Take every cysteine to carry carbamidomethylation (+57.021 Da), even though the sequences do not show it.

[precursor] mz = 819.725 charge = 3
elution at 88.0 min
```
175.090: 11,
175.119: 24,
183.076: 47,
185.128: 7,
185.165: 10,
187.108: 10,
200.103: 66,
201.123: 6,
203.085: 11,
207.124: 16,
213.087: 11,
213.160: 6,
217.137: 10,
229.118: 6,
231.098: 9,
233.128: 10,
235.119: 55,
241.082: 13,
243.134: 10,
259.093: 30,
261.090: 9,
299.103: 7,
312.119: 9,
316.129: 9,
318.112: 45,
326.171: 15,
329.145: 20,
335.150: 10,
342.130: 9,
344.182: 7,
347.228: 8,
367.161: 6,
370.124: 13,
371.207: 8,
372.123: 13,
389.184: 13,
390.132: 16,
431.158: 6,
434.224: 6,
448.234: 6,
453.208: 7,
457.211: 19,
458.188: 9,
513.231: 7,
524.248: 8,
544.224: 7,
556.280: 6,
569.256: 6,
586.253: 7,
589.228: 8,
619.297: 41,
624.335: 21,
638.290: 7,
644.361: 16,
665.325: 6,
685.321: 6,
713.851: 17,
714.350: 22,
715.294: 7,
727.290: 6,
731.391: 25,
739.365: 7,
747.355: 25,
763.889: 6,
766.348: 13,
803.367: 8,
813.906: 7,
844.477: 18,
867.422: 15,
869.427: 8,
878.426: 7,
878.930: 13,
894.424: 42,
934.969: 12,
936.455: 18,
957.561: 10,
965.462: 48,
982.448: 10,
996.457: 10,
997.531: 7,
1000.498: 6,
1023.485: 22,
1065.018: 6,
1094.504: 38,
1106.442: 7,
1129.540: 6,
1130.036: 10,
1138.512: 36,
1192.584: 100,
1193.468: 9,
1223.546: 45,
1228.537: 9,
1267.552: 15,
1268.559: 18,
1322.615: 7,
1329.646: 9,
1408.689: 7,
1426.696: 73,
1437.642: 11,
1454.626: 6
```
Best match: AQEEMIETVPHPLDQDYNSLK (confident)
PTMs: none
Calculated mass: 2456.1530 Da
Order not shown by the fragments: A1-Q2, T8-V9, P12-L13, Y17-N18, S19-K21
Annotated peaks: 183.076 b2-NH3, 200.103 b2, 312.119 b3-NH3, 326.171 int. PLD, 329.145 b3, 344.182 int. IET, 347.228 y3, 372.123 int. EEM-H2O, 390.132 int. EEM, 458.188 b4, 569.256 int. PLDQD, 589.228 b5, 624.335 y5, 665.325 y11 2+, 713.851 y12 2+, 714.350 y12 2+ 13C, 739.365 y6, 813.906 y14 2+, 867.422 y7, 869.427 y15-H2O 2+, 878.426 y15 2+, 878.930 y15 2+ 13C, 934.969 y16 2+, 982.448 y8, 1000.498 y17 2+, 1065.018 y18 2+, 1129.540 y19 2+, 1130.036 y19 2+ 13C, 1192.584 y10, 1329.646 y11, 1408.689 y12-H2O, 1426.696 y12

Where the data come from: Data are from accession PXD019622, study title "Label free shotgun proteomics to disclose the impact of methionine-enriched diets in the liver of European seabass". Taxonomy: Dicentrarchus labrax. European seabass juveniles were fed plant-based diets with four dietary methionine levels (0.77%, 1%, 1.36% and 1.66% w/w; 1% is the reference diet) for 85 days in triplicate tanks. Liver proteomes of three fish per tank (nine per diet) were compared by label-free shotgun proteomics to assess the hepatic response to methionine supplementation. Experimental condition: material: liver; time: 85 days of feeding. Digestion: trypsin. Recorded on Q Exactive.